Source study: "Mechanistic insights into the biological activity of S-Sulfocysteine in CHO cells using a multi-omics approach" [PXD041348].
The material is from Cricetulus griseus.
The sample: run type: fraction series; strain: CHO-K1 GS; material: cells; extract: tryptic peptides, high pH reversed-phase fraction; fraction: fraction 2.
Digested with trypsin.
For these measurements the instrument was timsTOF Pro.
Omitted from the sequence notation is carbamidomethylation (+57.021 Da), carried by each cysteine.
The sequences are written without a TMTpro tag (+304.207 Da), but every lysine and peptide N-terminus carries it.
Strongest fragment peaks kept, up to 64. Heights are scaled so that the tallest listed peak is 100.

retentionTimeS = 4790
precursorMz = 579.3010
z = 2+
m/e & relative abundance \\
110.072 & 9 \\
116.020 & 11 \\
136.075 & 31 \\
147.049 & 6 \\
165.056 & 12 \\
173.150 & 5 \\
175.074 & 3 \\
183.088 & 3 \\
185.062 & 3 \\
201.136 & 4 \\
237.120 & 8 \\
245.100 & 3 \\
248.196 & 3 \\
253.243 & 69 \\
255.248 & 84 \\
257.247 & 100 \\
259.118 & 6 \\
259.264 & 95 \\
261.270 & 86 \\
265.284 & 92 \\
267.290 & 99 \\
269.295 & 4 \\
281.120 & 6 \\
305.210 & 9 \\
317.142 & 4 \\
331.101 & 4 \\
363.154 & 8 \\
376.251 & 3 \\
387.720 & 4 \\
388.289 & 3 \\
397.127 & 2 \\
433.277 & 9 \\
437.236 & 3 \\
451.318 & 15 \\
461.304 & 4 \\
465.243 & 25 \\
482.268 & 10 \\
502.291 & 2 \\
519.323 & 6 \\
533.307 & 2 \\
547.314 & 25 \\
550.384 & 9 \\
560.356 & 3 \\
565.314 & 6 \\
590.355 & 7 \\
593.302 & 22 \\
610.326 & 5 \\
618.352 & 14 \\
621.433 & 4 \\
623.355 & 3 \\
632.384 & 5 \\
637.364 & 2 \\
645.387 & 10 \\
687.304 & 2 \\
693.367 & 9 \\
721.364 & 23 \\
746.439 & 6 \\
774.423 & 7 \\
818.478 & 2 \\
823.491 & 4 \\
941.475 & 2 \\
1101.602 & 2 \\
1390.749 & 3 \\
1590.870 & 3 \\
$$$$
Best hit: not identified